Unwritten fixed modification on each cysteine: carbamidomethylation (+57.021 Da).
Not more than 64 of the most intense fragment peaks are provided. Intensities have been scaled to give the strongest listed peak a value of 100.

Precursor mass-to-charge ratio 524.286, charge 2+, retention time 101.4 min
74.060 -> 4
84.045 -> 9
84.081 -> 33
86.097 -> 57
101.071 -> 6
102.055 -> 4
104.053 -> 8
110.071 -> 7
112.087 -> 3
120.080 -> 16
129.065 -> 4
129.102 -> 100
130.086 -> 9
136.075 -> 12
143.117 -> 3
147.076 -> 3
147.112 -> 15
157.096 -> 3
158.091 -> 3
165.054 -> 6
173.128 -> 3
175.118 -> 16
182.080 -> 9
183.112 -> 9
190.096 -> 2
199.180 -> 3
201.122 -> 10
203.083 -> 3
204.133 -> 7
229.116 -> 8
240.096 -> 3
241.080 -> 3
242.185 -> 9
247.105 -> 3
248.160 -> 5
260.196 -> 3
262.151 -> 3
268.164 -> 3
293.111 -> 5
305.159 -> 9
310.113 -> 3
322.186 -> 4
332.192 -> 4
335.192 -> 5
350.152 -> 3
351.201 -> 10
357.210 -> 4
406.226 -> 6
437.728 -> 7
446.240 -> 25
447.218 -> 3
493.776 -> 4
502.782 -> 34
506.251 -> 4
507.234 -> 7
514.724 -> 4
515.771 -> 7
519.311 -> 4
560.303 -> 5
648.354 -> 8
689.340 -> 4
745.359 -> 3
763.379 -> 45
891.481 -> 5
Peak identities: y1 +K 147.112 | y2 +T 248.160 | y3 +S 335.192 | y4 +A 406.226 | y5 +L 519.311 | y6 +E 648.354 | y7 +D 763.379 | y8 +K 891.481 | y8++ 446.240 | b1 +(carb)-L 157.096 | y1-NH3 130.086 | y8-NH3++ 437.728 | b2-NH3 268.164 | a1 129.102 | prec-NH3++ 515.771 | immonium T 74.060 | immonium E-H2O 84.045 | immonium K-NH3 84.081 | immonium L/I 86.097 | immonium E 102.055
ID: (carb)-LKDELASTK, probability 0.99
Mods: carbamylation on the N-terminus
Calculated monoisotopic mass: 1046.5608 Da
Taxon: Homo sapiens
Precursor neutral mass: 1046.557 Da
Order not fixed by the main ion series: none

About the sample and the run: The specimen is from Homo sapiens. Sample conditions: material: glioblastoma cell line cells. Fragmentation technique: HCD.